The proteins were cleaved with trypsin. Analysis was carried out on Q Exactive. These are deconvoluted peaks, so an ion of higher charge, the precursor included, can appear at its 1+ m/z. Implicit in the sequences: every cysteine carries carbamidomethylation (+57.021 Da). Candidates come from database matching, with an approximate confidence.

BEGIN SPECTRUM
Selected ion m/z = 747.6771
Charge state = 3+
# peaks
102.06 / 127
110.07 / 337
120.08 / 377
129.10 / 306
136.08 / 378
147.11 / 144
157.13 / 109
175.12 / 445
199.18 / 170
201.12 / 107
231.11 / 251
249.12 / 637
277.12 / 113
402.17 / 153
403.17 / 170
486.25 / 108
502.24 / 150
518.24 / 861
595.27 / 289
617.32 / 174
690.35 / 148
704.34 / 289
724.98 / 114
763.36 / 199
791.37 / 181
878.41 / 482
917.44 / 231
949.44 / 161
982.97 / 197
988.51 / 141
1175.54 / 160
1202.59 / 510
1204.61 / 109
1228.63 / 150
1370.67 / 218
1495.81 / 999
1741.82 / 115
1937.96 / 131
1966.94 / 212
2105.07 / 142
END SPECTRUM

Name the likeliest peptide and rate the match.
  EFPSCLHPAPGVASSSVPMDR: highly likely, 90%

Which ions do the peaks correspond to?
102.06 (a1); 110.07 (immonium H); 120.08 (immonium F); 175.12 (y1); 249.12 (a2); 277.12 (b2); 403.17 (y3-18); 518.24 (y4); 595.27 (internal PSCLH); 617.32 (y5); 704.34 (y6); 791.37 (y7); 878.41 (y8); 949.44 (y9); 982.97 (y19^2); 1175.54 (b11-18); 1202.59 (y12); 1370.67 (y14)

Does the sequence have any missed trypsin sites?
Zero missed sites.

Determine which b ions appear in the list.
b2.

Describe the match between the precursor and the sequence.
The m/z calculates to 747.6858, so the error is -11.6 ppm.